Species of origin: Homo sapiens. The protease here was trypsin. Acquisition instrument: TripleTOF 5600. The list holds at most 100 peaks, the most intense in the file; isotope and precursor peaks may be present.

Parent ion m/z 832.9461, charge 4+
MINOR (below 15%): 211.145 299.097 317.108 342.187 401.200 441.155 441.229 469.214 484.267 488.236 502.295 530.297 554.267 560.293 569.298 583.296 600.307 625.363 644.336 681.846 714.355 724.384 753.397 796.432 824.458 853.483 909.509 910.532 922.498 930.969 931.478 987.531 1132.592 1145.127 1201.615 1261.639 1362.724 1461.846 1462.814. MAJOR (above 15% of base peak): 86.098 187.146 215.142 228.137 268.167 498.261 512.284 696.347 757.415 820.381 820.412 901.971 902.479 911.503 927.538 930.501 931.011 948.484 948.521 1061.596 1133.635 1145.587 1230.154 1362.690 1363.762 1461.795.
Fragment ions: 820.381 -> y_8, 948.484 -> y_9, 1132.592 -> y_11, 1261.639 -> y_12, 1362.690 -> y_13, 681.846 -> y_13^2, 1461.795 -> y_14, 569.298 -> y_16^3, 901.971 -> y_17^2, 930.501 -> y_18^2, 1201.615 -> y_24^2, 1230.154 -> y_25^2, 820.412 -> y_25^3, 215.142 -> b_2, 757.415 -> b_7, 625.363 -> b_6-H2O, 853.483 -> b_8-NH3, 909.509 -> b_9-H2O, 187.146 -> a_2, 211.145 -> internal-PL, 317.108 -> internal-GGSD, 401.200 -> internal-VTEA, 86.098 -> imm(L/I), 902.479 -> y_17^2+i
Top candidate: TITDVINIGIGGSDLGPLMVTEALKPYSSGGPR
Confidence: 90%
Mods: none; Formula: C146H242N38O48S; Explained intensity: 50%; Taxon: Homo sapiens; Measured neutral mass: 3327.755 Da; Order not fixed by the main ion series: T1-I2, T3-N7, I10-L15, L18-M19, A23-L24, P26-R33